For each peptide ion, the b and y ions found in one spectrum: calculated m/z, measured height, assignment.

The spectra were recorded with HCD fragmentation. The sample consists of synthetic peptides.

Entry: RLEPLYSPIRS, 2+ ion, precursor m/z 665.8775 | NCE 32
1174.65 170 (y10)
1069.60 160 (b9)
1061.56 200 (y9)
932.52 999 (y8)
859.47 509 (b7)
835.47 50 (y7)
772.44 240 (b6)
722.38 90 (y6)
613.36 460 (b10^2)
609.37 110 (b5)
559.32 80 (y5)
472.29 70 (y4)
430.24 70 (b7^2)
399.24 529 (b3)
270.19 70 (b2)
106.05 30 (y1)

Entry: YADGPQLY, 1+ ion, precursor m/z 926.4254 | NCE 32
763.36 90 (y7)
745.35 490 (b7)
632.27 789 (b6)
577.30 160 (y5)
520.28 999 (y4)
504.21 160 (b5)
407.16 470 (b4)
350.13 280 (b3)
235.11 350 (b2)
182.08 300 (y1)

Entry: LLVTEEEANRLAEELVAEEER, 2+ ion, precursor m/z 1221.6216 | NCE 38
1597.81 70 (b14)
1287.64 240 (y11)
1174.56 240 (y10)
1155.60 70 (b10)
1103.52 150 (y9)
974.48 260 (y8)
943.96 270 (y16^2)
879.44 240 (y15^2)
845.44 250 (y7)
814.92 270 (y14^2)
779.40 60 (y13^2)
732.35 160 (y6)
633.28 220 (y5)
562.25 60 (y4)
433.20 290 (y3)
326.24 50 (b3)
304.16 569 (y2)
227.18 769 (b2)
175.12 999 (y1)